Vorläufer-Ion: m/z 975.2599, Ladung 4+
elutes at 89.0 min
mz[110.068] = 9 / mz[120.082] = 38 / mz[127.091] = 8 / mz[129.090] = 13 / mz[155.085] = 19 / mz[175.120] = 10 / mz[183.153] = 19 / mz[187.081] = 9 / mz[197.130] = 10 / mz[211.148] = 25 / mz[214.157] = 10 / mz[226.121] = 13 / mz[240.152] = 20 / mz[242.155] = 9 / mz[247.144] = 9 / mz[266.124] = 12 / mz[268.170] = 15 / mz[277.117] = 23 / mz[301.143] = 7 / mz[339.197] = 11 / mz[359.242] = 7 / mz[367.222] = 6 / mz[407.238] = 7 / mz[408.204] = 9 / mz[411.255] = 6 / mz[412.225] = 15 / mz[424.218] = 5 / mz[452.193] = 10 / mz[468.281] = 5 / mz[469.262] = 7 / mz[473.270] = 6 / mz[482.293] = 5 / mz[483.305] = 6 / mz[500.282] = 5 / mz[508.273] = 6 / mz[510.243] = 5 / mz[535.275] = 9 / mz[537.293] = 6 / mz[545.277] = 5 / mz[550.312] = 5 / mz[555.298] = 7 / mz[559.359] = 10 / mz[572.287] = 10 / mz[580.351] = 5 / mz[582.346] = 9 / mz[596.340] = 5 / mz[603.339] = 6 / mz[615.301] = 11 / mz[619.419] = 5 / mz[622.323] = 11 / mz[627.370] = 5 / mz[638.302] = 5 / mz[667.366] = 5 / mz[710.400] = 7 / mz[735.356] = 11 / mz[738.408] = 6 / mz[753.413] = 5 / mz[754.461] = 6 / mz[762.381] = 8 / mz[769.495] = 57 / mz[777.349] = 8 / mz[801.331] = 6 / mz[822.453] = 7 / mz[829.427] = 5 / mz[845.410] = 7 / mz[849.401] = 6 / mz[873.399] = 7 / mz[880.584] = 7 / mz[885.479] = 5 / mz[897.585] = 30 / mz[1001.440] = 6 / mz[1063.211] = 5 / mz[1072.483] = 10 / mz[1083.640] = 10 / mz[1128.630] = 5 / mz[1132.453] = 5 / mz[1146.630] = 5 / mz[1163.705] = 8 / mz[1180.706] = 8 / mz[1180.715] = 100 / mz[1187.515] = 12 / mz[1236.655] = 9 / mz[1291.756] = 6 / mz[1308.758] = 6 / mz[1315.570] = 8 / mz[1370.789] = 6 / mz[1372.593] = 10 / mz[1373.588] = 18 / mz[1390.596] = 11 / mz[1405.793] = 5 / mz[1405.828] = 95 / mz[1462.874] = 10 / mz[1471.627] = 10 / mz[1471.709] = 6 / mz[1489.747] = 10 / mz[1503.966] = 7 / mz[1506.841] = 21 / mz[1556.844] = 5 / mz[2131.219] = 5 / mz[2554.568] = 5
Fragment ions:
120.08 imm F
175.12 y1+
214.16 a2+
359.24 y3+
424.22 int(TPQP)
452.19 int(HQAD)
468.28 int(EKPL)
559.36 y5+
572.29 b5-H2O+
582.35 y11-NH3++
735.36 b6-H2O+
769.50 y7+
873.40 b7-NH3+
897.59 y8+
1001.44 b8-NH3+
1072.48 b9-NH3+
1083.64 y10+
1180.71 y11+
1187.52 b10-NH3+
1291.76 y12-NH3+
1308.76 y12+
1315.57 b11-H2O+
1372.59 b12-H2O+
1373.59 b12-NH3+
1390.60 b12+
1405.83 y13+
1506.84 y14+
Candidate peptides:
1. QINSFYHQADEGVFEFIGPLVTPQPGEKPLSIALR, 0.90
Elemental formula: C180H273N45O52
Calculated mass: 3897.0101 Da
Share of listed intensity explained: 39%
Bonds covered: 11 of 34
Protein match: DNA-directed RNA polymerase subunit omega (rpoZ, Q8NQ43)
Position in protein: 51-85
Neutral mass: 3897.010 Da

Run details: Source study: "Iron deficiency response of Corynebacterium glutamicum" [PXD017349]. The origin of the sample is Corynebacterium glutamicum ATCC 13032. Recorded for this sample: strain: ATCC 13032; genotype: wild type; material: cells; medium: glucose minimal medium; time: late exponential phase; treatment: regular iron; dose: 36 µM iron. Proteolysis was carried out with trypsin. Instrument of acquisition: TripleTOF 6600.